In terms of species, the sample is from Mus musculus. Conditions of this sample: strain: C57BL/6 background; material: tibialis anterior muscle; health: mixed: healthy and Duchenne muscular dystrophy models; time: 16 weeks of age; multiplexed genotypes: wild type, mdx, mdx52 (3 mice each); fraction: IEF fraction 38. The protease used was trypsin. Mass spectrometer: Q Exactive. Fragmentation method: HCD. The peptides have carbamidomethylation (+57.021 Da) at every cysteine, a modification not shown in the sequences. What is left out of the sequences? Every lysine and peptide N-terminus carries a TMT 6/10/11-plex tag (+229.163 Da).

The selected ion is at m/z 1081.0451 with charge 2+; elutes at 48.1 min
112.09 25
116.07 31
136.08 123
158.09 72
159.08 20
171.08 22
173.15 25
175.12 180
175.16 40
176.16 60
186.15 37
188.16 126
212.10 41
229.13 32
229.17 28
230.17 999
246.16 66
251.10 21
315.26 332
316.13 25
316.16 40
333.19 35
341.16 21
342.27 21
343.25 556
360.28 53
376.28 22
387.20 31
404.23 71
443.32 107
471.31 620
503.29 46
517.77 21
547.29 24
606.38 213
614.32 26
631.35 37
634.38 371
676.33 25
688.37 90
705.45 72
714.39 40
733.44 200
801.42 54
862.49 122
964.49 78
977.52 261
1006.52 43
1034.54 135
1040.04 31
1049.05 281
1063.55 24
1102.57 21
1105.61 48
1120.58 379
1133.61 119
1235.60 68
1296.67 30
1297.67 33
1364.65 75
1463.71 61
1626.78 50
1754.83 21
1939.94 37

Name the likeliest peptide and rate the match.
- LQYVEDGVYSM(ox)QVASAR, 0.99

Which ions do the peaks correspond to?
230.17 intact tag | 471.31 b2 | 343.25 b1 | 1120.58 y11-CH4SO | 634.38 b3 | 315.26 a1 | 1049.05 precursor-CH4SO^2 | 977.52 b6 | 606.38 a3 | 733.44 b4 | 175.12 y1 | 1034.54 b7 | 136.08 imm. Y | 862.49 b5 | 1133.61 b8 | 443.32 a2 | 964.49 y9-CH4SO | 1364.65 y13-CH4SO | 158.09 y1-NH3 | 705.45 a4 | 404.23 y4 | 1235.60 y12-CH4SO | 246.16 y2 | 1463.71 y14-CH4SO | 801.42 y8-CH4SO | 1626.78 y15-CH4SO | 1105.61 a8 | 503.29 y5 | 316.16 y3-NH3 | 714.39 y7-CH4SO | 631.35 y6 | 333.19 y3 | 1297.67 b9 M+1 | 229.13 y2-NH3 | 387.20 y4-NH3 | 1296.67 b9 | 614.32 y6-NH3 | 112.09 imm. R-NH3 | 1063.55 y10-CH4SO | 251.10 int YS | 1754.83 y16-CH4SO | 159.08 int AS

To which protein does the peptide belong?
Cytoskeleton-associated protein 4 (Ckap4, Q8BMK4), residues 393 to 409.